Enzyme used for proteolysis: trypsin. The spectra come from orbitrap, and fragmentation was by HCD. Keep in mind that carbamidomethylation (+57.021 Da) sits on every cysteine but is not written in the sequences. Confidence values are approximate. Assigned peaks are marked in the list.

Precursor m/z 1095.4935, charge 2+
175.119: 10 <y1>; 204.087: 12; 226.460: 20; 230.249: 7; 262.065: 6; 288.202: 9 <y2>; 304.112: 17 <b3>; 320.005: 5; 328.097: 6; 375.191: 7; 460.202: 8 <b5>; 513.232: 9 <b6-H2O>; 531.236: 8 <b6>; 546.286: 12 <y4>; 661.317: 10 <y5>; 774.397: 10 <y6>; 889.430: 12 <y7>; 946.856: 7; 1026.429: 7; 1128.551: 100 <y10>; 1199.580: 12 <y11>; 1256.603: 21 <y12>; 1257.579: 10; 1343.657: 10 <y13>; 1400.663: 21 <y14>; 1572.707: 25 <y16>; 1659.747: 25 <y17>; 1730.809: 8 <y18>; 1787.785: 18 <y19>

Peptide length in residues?
23 amino acid residues.

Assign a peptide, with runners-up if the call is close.
* TSDVGASGDGSGAPAADLDEEIR (prob. 0.99)

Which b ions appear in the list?
b3, b5 and b6.

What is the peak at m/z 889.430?
The ion y7 accounts for m/z 889.430: the last 7 residues (DLDEEIR), charge 1+.

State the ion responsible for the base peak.
Peak at m/z 1128.551, assigned y10: the last 10 residues (PAADLDEEIR), charge 1+.

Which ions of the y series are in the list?
y1, y2, y4, y5, y6, y7, y10, y11, y12, y13, y14, y16, y17, y18 and y19.